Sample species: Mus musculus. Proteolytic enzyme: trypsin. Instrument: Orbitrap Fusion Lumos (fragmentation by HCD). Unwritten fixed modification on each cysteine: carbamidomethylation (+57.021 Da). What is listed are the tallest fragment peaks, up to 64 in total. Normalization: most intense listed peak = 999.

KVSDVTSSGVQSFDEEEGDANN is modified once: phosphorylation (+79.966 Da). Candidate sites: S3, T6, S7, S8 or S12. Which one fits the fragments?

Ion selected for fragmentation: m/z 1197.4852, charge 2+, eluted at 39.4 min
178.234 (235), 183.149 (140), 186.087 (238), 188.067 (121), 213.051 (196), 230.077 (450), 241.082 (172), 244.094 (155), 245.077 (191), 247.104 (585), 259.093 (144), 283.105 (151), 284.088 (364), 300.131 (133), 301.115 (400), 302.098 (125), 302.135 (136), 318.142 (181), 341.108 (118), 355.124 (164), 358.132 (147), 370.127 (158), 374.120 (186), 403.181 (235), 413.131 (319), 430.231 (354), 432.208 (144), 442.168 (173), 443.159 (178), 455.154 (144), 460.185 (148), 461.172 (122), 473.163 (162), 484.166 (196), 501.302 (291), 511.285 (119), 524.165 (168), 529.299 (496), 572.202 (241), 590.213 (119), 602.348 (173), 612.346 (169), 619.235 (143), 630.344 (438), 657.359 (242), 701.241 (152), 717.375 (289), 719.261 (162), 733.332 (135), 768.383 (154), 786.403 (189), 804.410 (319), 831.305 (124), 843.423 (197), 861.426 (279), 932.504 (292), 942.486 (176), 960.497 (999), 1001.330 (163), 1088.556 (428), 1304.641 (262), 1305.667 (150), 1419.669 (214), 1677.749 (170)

It is on S12, making the peptide KVSDVTSSGVQS(ph)FDEEEGDANN. Supporting ion data: b8 at 804.410, b10 at 960.497 and b11 at 1088.556. Fit: S12, not S8. Putting the modification on S12 matches b8 at 804.410, b10 at 960.497 and b11 at 1088.556; putting it on S7 does not. A modification at S12 accounts for b6 at 630.344, b10 at 960.497 and b11 at 1088.556, whereas one at T6 does not.

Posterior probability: 99%
Annotated peaks:
960.50 b10
247.10 y2
529.30 b5
230.08 y2-NH3
630.34 b6
1088.56 b11
301.12 y3-NH3
284.09 EGD-H2O internal
430.23 b4
804.41 b8
932.50 a10
501.30 a5
717.38 b7
861.43 b9
1304.64 b13-H3PO4
186.09 AN internal
403.18 SDVT internal
1419.67 b14-H3PO4
843.42 b9-H2O
245.08 DE internal
786.40 b8-H2O
374.12 DEE internal
318.14 y3
942.49 b10-H2O
602.35 a6
241.08 EE-H2O internal
1677.75 b16-H3PO4
612.35 b6-H2O
473.16 y5-NH3
244.09 GDA internal
259.09 EE internal
619.24 y6
302.14 VSD internal
300.13 y3-H2O
302.10 EGD internal
511.29 b5-H2O